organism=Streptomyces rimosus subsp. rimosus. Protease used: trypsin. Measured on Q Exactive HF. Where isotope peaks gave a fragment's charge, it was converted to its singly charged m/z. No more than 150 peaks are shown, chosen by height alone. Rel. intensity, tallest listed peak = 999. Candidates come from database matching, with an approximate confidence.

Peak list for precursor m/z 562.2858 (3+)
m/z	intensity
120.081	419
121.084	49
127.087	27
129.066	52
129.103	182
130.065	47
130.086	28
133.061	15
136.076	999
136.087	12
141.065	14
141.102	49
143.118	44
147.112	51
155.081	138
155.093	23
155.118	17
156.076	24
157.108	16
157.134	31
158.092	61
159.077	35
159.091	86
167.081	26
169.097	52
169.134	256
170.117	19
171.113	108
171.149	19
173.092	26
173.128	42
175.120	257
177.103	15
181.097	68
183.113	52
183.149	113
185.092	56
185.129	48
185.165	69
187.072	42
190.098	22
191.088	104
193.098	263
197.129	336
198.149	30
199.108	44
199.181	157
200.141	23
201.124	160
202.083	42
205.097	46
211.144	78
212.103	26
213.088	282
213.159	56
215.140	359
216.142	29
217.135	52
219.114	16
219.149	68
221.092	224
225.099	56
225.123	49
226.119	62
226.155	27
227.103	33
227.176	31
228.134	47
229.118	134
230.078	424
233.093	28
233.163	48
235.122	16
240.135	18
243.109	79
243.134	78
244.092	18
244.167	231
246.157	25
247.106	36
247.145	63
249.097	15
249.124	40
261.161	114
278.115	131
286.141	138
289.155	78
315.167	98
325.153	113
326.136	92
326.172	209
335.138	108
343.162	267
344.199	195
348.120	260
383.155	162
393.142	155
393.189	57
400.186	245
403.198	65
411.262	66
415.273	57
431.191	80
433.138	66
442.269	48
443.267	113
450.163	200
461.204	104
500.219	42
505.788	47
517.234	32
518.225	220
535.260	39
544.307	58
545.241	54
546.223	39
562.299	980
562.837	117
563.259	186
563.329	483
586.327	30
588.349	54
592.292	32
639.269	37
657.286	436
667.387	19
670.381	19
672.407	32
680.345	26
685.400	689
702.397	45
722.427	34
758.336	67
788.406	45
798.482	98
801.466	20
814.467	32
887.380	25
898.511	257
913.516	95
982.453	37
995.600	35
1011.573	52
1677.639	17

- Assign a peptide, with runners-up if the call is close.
  EIPVFVLETPETSHS
ID confidence: 99%

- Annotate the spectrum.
  imm. F 120.08, imm. F isotope 121.08, a(2) 215.14, a(2) isotope 216.14, y(2)-H2O 225.10, b(2)-H2O 225.12, y(2) 243.11, b(2) 243.13, y(4) 431.19, b(5) 586.33, y(6)-H2O 639.27, y(6) 657.29, b(6)-H2O 667.39, b(6) 685.40, y(7) 758.34, b(7) 798.48, y(8) 887.38, y(9)-H2O 982.45

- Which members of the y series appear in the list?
  y2, y4, y6, y7 and y8.

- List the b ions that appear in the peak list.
  b2, b5, b6 and b7.

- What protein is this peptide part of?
  Nitroreductase (SRIMR7_00860, A0ABY3YWQ8), residues 135 to 149.

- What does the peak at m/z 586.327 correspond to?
  The ion b(5) gives the peak at m/z 586.327; it corresponds to the first 5 residues (EIPVF), charge 1+.